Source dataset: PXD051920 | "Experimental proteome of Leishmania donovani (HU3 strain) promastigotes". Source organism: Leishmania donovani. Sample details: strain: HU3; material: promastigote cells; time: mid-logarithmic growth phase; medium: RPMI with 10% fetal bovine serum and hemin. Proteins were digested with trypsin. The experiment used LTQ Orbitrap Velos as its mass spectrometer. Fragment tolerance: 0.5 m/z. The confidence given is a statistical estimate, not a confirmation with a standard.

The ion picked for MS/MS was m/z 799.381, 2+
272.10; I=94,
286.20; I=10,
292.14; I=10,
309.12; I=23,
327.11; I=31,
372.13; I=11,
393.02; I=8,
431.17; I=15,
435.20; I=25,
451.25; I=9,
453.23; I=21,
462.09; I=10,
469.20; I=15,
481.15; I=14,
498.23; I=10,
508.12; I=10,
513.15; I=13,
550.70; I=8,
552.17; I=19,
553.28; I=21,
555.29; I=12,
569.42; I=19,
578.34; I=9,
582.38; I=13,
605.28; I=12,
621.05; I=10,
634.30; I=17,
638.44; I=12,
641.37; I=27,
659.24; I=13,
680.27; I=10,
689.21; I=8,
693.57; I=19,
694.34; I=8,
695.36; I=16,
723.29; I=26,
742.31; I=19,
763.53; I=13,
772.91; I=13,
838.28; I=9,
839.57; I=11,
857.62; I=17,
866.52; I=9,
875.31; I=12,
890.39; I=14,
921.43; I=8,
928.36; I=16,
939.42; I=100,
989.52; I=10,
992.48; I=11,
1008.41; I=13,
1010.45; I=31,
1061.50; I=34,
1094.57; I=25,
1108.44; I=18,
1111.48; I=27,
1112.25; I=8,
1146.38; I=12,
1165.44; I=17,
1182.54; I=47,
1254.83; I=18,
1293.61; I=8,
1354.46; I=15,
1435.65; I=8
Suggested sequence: AATTAATATDADSFQR - 99%
Modified residues: none
Formula: C65H104N20O27
Theoretical neutral mass: 1596.7380 Da
Explained intensity: 39%
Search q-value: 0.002
Order taken from the database: A1-A5, A11-D12, S13-R16
Peak labels:
723.29 y6
838.28 y7 +D
939.42 y8 +T
1010.45 y9 +A
1111.48 y10 +T
1182.54 y11 +A
659.24 b8
875.31 b10 +TD
1061.50 b12 +AD
286.20 y2-NH3
634.30 y5-H2O
921.43 y8-H2O
992.48 y9-H2O
327.11 b4-H2O
469.20 b6-H2O
641.37 b8-H2O
742.31 b9-H2O
928.36 b11-H2O